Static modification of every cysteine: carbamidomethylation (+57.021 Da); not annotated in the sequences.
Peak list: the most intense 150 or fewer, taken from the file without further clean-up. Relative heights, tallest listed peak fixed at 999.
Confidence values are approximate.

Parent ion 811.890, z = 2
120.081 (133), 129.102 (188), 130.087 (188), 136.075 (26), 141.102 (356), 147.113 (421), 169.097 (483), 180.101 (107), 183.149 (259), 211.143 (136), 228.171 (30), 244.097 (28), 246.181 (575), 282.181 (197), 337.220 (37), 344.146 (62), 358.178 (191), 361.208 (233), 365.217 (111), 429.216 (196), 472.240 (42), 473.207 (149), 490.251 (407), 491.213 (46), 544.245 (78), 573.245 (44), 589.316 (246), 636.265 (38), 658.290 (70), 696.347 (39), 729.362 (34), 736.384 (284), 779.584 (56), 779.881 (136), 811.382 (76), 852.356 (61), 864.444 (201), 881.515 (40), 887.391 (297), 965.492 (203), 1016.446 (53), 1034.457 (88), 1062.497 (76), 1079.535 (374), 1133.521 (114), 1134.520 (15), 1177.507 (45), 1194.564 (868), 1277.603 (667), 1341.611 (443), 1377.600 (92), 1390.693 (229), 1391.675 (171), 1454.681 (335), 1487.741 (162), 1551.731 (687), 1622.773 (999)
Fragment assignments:
immonium F: 120.081
y1-18: 129.102
y1-17: 130.087
a2: 141.102
y1: 147.113
b2: 169.097
int PL-28: 183.149
int PL: 211.143
y2-18: 228.171
y2: 246.181
b3: 282.181
int VED: 344.146
int PLM(ox): 358.178
y3: 361.208
b4-64: 365.217
b4: 429.216
y4-18: 472.240
int PLM(ox)D: 473.207
y4: 490.251
int FVED: 491.213
b5: 544.245
y5: 589.316
b6: 658.290
y6: 736.384
y7: 864.444
b8: 887.391
y8: 965.492
b9-18: 1016.446
b9: 1034.457
y9: 1079.535
b10: 1133.521
b10 iso1: 1134.520
y10: 1194.564
y11-64: 1277.603
y11: 1341.611
b12: 1377.600
y12: 1454.681
y13-64: 1487.741
y13: 1551.731
precursor: 1622.773
Peptide candidates:
#1 APLM(ox)DNTQFVEDVK: 99%
PTMs: oxidation on M4 | Molecular formula: C70H111N17O25S | Calculated monoisotopic mass: 1621.7658 Da | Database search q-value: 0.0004 | Residues whose order the peaks leave open: none

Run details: Sample from Paramecium tetraurelia. Protease: trypsin. The instrument used was timsTOF Pro 2.